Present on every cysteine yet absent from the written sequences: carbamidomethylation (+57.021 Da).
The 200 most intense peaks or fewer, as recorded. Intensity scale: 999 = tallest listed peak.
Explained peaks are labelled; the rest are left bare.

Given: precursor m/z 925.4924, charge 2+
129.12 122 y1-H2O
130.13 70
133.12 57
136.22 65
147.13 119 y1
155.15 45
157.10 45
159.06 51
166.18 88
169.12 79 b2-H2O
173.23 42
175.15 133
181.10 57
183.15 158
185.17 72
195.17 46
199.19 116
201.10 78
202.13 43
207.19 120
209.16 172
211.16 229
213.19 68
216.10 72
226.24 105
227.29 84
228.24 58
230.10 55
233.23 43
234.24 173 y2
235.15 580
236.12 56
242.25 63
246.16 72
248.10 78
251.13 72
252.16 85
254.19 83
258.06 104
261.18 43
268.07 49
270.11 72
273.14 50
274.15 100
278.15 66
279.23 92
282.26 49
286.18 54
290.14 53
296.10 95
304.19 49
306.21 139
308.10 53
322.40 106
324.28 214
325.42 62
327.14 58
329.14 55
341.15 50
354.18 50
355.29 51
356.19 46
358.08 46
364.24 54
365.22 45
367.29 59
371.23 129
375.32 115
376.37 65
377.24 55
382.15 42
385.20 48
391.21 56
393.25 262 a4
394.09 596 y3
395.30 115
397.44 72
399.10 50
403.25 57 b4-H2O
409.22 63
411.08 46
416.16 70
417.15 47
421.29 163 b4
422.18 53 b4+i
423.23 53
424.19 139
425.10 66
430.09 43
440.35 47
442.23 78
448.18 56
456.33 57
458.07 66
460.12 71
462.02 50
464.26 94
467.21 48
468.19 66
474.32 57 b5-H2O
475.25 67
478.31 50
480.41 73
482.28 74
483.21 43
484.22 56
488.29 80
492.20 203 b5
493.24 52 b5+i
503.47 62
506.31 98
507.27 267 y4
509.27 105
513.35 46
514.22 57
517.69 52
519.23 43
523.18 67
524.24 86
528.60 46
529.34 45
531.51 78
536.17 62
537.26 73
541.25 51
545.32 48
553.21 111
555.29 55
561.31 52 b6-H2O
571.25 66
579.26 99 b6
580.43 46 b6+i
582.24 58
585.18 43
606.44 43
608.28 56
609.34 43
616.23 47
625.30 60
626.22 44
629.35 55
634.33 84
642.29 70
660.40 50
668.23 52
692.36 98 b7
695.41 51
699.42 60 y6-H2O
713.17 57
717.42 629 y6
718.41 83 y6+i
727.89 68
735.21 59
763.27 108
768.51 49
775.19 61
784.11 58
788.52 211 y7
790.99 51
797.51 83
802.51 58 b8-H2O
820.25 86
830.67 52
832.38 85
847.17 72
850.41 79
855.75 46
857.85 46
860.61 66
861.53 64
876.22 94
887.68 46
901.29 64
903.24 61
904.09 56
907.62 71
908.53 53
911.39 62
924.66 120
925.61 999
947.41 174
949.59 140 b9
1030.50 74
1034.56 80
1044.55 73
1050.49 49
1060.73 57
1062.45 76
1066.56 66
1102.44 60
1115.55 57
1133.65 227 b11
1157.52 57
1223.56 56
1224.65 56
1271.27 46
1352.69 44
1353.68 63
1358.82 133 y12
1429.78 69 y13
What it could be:
* VSPHASLQELAPIICSK	secure, 99%
Calculated monoisotopic mass: 1848.9768 Da; Mass error: -3.5 ppm; Cleavages seen: 11 of 16; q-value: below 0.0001; From protein: Cordon-bleu protein-like 1 (COBLL1, Q53SF7); Protein positions: 163-179; Observed mass: 1848.970 Da; Order not shown by the fragments: V1-H4, Q8-E9, P12-I13

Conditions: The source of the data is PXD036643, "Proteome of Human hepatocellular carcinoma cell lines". The sample was sourced from Homo sapiens. Recorded for this sample: run type: fraction series; strain: HCCLM3; material: cultured cells; health: hepatocellular carcinoma; medium: DMEM with 10% fetal bovine serum; extract: whole-cell lysate tryptic peptides, high-pH reversed-phase fractionated; fraction: 6. The peptides come from proteins digested with trypsin. Acquisition details: instrument Q Exactive HF, fragmentation HCD. Fragments were measured at unit resolution, so match them within 0.5 m/z.